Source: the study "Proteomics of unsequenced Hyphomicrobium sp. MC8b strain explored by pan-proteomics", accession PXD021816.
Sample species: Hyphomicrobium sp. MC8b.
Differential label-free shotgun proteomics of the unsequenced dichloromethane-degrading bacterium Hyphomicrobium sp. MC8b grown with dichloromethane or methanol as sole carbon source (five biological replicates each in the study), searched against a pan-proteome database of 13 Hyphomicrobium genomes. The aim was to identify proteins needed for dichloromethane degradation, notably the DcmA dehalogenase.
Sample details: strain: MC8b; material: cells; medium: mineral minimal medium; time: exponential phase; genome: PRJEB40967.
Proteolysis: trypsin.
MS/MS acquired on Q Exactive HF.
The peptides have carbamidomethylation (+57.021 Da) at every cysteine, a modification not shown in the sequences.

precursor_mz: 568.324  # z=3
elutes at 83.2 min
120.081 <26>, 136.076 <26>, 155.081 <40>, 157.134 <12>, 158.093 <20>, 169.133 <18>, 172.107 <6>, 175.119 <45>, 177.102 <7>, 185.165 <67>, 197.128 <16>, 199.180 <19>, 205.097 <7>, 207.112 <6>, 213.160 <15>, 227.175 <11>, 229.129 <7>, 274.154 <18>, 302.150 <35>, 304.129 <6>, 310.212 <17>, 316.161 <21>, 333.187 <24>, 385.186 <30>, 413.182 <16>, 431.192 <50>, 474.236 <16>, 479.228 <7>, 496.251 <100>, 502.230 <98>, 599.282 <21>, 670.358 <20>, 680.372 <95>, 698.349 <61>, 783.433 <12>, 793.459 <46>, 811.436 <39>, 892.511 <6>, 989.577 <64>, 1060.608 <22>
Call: LVPGFEAPVLLAYSAR
Confidence in the match: 99%
Intensity explained: 82%
Cleavages seen: 10 of 15
Neutral mass: 1701.950 Da
Annotated peaks:
120.081 <26> imm F, 136.076 <26> imm Y, 155.081 <40> int(PG), 157.134 <12> unknown, 158.093 <20> y1-NH3, 169.133 <18> int(VP-CO), 172.107 <6> unknown, 175.119 <45> y1, 177.102 <7> int(GF-CO), 185.165 <67> a2, 197.128 <16> int(VP), 199.180 <19> int(LL-CO), 205.097 <7> int(GF), 207.112 <6> unknown, 213.160 <15> b2, 227.175 <11> int(LL), 229.129 <7> y2-NH3, 274.154 <18> unknown, 302.150 <35> int(PGF), 304.129 <6> unknown, 310.212 <17> b3, 316.161 <21> y3-NH3, 333.187 <24> y3, 385.186 <30> unknown, 413.182 <16> unknown, 431.192 <50> int(PGFE), 474.236 <16> unknown, 479.228 <7> y4-NH3, 496.251 <100> y4, 502.230 <98> int(PGFEA), 599.282 <21> int(PGFEAP), 670.358 <20> unknown, 680.372 <95> y6, 698.349 <61> unknown, 783.433 <12> unknown, 793.459 <46> y7, 811.436 <39> b8, 892.511 <6> unknown, 989.577 <64> y9, 1060.608 <22> y10